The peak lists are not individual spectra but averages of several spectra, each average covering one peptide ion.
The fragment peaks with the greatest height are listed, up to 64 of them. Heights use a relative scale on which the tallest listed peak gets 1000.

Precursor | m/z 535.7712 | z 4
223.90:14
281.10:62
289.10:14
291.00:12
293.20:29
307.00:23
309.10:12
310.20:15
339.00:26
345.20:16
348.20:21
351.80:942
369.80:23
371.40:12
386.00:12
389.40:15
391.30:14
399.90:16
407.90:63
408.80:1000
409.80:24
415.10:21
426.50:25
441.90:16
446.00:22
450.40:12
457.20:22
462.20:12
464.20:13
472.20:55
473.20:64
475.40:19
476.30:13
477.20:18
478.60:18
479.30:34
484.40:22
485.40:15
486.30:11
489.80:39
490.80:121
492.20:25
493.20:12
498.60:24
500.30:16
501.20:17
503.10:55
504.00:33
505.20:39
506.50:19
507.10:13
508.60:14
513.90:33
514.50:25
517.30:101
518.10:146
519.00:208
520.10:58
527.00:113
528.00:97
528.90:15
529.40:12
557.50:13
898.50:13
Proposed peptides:
1) TKPVSVGEAGGAGDPGAAAGDSLR (prob. 0.90)
Calculated mass: 2139.0556 Da | Share of listed intensity explained: 8% | Backbone bonds with an ion: 0 of 23
Annotation: 472.20 = y4-H2O, 473.20 = y4-NH3, 519.00 = b12-H2O++

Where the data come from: The sample was sourced from Rattus norvegicus. The method of fragmentation was CID. Fragment masses are of low resolution, good to about 0.5 m/z.